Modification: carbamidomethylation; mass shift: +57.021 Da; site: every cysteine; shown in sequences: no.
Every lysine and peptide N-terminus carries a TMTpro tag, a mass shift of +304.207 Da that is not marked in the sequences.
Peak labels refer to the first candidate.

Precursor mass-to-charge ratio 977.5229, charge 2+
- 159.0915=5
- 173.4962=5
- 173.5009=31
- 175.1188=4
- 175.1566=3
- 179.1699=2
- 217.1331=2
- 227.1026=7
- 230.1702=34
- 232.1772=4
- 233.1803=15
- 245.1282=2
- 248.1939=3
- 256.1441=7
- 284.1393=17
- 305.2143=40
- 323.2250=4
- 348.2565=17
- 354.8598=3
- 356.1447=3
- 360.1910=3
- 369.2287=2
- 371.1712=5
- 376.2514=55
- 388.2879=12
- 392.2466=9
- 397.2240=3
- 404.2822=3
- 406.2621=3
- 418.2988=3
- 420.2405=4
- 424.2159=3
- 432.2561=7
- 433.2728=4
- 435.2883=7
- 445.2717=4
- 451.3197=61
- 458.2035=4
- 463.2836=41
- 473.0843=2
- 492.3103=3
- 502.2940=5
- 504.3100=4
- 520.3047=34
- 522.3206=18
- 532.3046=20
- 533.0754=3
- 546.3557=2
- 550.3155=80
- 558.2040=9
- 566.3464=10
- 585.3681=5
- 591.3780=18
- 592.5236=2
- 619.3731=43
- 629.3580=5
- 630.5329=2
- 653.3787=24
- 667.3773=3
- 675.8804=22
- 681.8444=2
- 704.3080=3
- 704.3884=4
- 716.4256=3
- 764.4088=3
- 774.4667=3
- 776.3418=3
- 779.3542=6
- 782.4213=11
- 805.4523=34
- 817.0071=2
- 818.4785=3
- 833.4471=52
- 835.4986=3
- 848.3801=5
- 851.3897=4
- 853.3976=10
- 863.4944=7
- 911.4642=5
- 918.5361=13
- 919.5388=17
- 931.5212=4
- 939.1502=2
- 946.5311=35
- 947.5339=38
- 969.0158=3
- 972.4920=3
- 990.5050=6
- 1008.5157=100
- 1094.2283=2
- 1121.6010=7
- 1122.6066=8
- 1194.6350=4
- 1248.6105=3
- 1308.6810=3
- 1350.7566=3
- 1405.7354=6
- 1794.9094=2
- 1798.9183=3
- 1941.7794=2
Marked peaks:
y1	451.3197
y2	566.3464
y3	653.3787
y4	782.4213
y5	911.4642
y6	1008.5157
y7	1121.6010
b1	376.2514
b2	463.2836
b3	550.3155
b5	833.4471
b6	946.5311
y4-H2O	764.4088
y6-H2O	990.5050
b2-H2O	445.2717
b3-H2O	532.3046
b4-H2O	629.3580
a1	348.2565
a2	435.2883
a3	522.3206
a5	805.4523
a6	918.5361
precursor-NH3 2+	969.0158
PE internal	227.1026
PW-CO internal	256.1441
PW internal	284.1393
PEE internal	356.1447
SPW internal	371.1712
PWI internal	397.2240
SSPW internal	458.2035
PEESD internal	558.2040
imm. W	159.0915
whole tag	305.2143
b6 13C	947.5339
y7 13C	1122.6066
Match: ASSPWIPEESDK (very high, 99%)
Modifications: only the fixed ones
Formula: C75[13C]14H138N16[15N]4O28
Theoretical neutral mass: 1953.0341 Da
Matched intensity: 64%
Protein match: Transforming, acidic coiled-coil containing protein 1 (Tacc1, A0ABK0LGK2)
Protein positions: 277-288

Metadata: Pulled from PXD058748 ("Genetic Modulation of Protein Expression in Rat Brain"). Taxon: Rattus norvegicus. Brain proteomes of two parental rat strains and 29 HXB/BXH recombinant inbred strains were profiled by TMT-based proteomics to map genetic regulation of protein expression. Runs are fractions of pooled TMT-labelled samples, so individual strains are mixed within each run. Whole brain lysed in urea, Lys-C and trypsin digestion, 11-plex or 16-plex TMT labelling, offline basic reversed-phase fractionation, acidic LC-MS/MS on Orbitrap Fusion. Sample conditions: material: whole brain. The digestion used trypsin. The instrument in this experiment was Orbitrap Fusion; ions were fragmented by HCD.